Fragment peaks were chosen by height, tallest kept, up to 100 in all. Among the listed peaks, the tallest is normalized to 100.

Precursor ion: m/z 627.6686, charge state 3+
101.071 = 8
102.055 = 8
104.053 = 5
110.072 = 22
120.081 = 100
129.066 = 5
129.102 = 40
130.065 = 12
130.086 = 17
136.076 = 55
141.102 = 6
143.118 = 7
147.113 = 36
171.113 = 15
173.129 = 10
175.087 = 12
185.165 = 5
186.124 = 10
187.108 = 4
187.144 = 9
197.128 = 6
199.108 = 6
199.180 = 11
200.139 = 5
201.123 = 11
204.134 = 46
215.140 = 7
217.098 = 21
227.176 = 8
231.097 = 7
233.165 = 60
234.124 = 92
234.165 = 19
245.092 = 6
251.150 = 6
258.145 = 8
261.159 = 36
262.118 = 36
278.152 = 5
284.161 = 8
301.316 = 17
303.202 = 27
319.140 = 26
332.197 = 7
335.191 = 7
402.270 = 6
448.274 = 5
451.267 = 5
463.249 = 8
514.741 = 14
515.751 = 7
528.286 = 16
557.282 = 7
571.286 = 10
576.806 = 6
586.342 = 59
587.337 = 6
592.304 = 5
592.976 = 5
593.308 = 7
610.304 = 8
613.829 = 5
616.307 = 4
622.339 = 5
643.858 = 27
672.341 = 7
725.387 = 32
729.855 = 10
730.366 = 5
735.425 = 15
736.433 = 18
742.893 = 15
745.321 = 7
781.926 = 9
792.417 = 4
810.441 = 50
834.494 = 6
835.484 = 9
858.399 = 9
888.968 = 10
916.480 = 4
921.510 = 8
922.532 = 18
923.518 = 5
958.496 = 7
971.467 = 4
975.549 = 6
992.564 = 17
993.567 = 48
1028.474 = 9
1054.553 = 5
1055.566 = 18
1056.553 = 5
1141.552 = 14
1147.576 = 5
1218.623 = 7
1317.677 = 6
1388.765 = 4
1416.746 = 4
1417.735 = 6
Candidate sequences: {"NFGLYN(deam)ERVGNLTVVGK": "85%", "NFGLYNERVGN(deam)LTVVGK": "10%"}
The site of the modification is ambiguous.
PTMs: deamidation on N6
Chemical formula: C84H133N23O26
Precursor mass error: +2.5 ppm
Explained intensity: 50%
Bond coverage: 9 of 16
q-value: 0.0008
Protein match: Aspartate aminotransferase, cytoplasmic (Got1, P05201)
Position in protein: 260-276
Species: Mus musculus
Order taken from the database: N1-F2, E7-T13
Annotation for the leading candidate: Imm-E 102.055, Imm-F 120.081, y1-H2O 129.102, y1-NH3 130.086, Imm-Y 136.076, int GL-CO 143.118, y1 147.113, int GL 171.113, int TV-CO 173.129, y2-H2O 186.124, y2-NH3 187.108, int LT-CO 187.144, int LT-H2O 197.128, int TV 201.123, y2 204.134, int LT 215.140, a2 234.124, b2-NH3 245.092, b2 262.118, y3 303.202, b3 319.140, y4 402.270, y11²⁺ 586.342, y12²⁺ 643.858, y13²⁺ 725.387, y14²⁺ 781.926, y15²⁺ 810.441

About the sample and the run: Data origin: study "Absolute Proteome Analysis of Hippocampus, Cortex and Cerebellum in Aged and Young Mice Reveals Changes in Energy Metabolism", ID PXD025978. The sample under study is from Mus musculus. Conditions of this sample: strain: C57BL/10J; extract: SDS lysate, MED FASP LysC and trypsin digest. Proteolysis was carried out with trypsin. Acquired on Q Exactive HF with HCD.